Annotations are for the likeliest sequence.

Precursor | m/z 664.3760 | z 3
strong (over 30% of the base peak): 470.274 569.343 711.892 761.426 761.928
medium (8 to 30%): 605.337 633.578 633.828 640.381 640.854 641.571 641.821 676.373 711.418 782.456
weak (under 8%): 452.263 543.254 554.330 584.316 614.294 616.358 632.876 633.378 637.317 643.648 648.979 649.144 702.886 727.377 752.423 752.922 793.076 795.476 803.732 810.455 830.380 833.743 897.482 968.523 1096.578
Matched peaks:
- y4-H2O, 452.263
- y4, 470.274
- b6, 543.254
- y5, 569.343
- b7, 614.294
- y19^3, 616.358
- y13^2, 632.876
- y13^2 M+1, 633.378
- y6, 640.381
- y7, 711.418
- b8, 727.377
- y8, 782.456
- b10, 897.482
- b11, 968.523
- b12, 1096.578
Top candidate: GSAQAQALGLAQLAAAVPTPR
Certainty: 0.99
Modifications: none; Error: +5.1 ppm; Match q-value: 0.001; Source protein: Polyhomeotic-like protein 1 (Phc1, Q64028); Protein positions: 541-561; Measured neutral mass: 1990.106 Da; Termini: one end was not made by the enzyme; Residues whose order the peaks leave open: G1-S2, A3-Q6, G9-L10, P18-R21

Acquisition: The sample material stems from Mus musculus. Experimental condition: strain: mouse embryonic stem cells; material: nuclear extract; treatment: DSSO cross-linking; extract: anti-ARID1A immunoprecipitation, high-pH reversed-phase fractionated. The proteins had been digested by trypsin. Acquisition details: instrument Orbitrap Fusion Lumos, fragmentation CID.